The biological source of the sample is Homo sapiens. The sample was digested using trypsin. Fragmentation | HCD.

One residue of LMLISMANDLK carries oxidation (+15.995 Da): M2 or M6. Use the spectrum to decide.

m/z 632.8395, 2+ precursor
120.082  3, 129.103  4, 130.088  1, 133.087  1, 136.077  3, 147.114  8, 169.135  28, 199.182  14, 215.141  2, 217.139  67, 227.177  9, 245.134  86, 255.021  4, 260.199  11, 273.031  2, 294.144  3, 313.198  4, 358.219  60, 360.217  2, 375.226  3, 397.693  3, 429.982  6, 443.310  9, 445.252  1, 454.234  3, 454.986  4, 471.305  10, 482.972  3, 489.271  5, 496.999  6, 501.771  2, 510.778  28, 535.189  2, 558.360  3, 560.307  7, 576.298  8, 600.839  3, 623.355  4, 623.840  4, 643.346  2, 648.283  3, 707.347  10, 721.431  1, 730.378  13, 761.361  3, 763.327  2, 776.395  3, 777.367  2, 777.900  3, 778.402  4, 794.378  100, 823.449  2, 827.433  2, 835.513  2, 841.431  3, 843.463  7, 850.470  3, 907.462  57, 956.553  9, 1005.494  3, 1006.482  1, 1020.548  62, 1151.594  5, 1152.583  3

It is on M6, making the peptide LMLISM(ox)ANDLK. The observation of b2 at 245.134, y7 at 794.378 and y9 at 1020.548 is consistent with M6 and inconsistent with M2.

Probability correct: 99%
Labelled peaks:
129.103  y1-H2O
130.088  y1-NH3
147.114  y1
199.182  int(LI-CO)
217.139  a2
227.177  int(LI)
245.134  b2
260.199  y2
358.219  b3
375.226  y3
397.693  y7++
443.310  a4
445.252  int(MLIS)
454.234  y8++
471.305  b4
489.271  y4
501.771  y9-H2O++
510.778  y9++
560.307  y5
576.298  y10++
600.839  precursor-CH4SO++
623.840  precursor-H2O++
643.346  y6-CH4SO
707.347  y6
730.378  y7-CH4SO
794.378  y7
843.463  y8-CH4SO
907.462  y8
956.553  y9-CH4SO
1020.548  y9
1151.594  y10